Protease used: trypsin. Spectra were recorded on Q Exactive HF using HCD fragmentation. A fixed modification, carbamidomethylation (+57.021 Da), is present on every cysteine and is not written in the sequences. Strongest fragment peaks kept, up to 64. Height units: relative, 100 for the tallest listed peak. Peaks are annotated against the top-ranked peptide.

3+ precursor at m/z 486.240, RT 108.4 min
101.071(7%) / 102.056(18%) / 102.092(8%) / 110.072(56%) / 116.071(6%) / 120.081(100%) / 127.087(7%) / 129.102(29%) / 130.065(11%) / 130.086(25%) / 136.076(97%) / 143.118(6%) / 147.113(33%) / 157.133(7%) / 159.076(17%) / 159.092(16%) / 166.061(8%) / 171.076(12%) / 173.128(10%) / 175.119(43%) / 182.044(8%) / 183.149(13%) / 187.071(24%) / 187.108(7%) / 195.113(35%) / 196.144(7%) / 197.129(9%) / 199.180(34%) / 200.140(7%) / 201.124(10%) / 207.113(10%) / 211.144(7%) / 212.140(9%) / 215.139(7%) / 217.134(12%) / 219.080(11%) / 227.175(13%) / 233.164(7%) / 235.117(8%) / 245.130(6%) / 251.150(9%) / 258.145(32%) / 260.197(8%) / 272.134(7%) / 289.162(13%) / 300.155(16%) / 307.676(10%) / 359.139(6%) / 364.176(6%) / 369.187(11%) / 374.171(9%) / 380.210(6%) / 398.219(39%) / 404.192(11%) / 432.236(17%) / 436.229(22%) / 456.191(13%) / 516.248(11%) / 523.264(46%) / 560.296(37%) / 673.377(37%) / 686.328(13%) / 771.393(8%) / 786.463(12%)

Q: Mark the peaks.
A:
* 102.056 = imm(E)
* 110.072 = imm(H)
* 120.081 = imm(F)
* 136.076 = imm(Y)
* 175.119 = y1
* 233.164 = a2
* 272.134 = y2-NH3
* 289.162 = y2
* 374.171 = PFE internal
* 380.210 = b3-H2O
* 398.219 = b3
* 436.229 = y3
* 523.264 = y4
* 686.328 = y5
* 771.393 = b6

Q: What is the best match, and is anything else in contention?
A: {"FIHPFEYSFNR": "99%"}

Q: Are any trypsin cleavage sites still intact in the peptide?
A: Zero.

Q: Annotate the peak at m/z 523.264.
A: m/z 523.264: y4, the last 4 residues (SFNR), charge 1+.

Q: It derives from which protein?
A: Uncharacterized protein B0310.1 (B0310.1, Q10937, Caenorhabditis elegans), residues 246 to 256.

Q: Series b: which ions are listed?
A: b3 and b6.